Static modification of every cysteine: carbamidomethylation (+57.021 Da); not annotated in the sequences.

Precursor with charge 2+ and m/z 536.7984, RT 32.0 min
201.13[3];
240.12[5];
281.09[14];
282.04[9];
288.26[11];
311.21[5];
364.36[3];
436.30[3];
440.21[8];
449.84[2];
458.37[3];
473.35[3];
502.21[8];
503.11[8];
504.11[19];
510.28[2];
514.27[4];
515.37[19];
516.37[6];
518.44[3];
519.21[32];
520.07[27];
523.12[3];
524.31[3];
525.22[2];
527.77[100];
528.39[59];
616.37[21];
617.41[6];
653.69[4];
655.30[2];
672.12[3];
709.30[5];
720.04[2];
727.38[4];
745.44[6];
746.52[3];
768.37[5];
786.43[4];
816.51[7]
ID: QQAETGGILR [very high]
Monoisotopic mass: 1071.5673 Da; Precursor mass error: +13.9 ppm; Share of listed intensity explained: 48%; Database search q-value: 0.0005
Peak identities:
* 240.12 = b(2)-NH3
* 288.26 = y(2)
* 311.21 = b(3)-NH3
* 440.21 = b(4)-NH3
* 458.37 = y(4)
* 515.37 = y(5)
* 516.37 = y(5) 13C
* 527.77 = prec-H2O++
* 616.37 = y(6)
* 617.41 = y(6) 13C
* 655.30 = b(7)-NH3
* 727.38 = y(7)-H2O
* 745.44 = y(7)
* 746.52 = y(7) 13C
* 768.37 = b(8)-NH3
* 816.51 = y(8)

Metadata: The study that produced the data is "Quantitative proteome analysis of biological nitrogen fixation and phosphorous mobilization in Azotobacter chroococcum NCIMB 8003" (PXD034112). The peptides result from digestion with trypsin. Mass spectrometer Orbitrap Fusion, fragmentation CID. Fragments were measured at unit resolution, so match them within 0.5 m/z.